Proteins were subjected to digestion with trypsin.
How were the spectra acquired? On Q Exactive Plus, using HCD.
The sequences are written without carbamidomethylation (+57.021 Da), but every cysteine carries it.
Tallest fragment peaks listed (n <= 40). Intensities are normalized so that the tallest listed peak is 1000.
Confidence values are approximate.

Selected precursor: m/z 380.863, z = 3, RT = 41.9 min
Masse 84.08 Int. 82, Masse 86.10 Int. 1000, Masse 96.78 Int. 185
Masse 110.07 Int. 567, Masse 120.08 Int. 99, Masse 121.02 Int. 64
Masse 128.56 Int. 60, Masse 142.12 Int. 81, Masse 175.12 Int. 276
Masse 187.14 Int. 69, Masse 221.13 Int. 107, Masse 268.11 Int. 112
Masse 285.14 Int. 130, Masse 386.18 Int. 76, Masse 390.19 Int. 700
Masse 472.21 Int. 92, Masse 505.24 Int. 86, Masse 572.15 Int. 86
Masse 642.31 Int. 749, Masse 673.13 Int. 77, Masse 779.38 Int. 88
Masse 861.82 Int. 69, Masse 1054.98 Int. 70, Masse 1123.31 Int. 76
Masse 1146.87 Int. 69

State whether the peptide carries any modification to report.
Nope.

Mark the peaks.
86.10: immonium L/I | 642.31: y5+ | 390.19: y6++ | 110.07: immonium H | 175.12: y1+ | 285.14: int(FH) | 120.08: immonium F | 472.21: y3+ | 779.38: y6+ | 505.24: y8-H2O++ | 386.18: int(TFH) | 187.14: a2+

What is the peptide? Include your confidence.
LTFHGICHR (0.99)

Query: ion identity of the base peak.
The annotation at m/z 86.10 is immonium L/I, which stands for the immonium ion of leucine or isoleucine.

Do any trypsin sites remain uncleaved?
None were missed.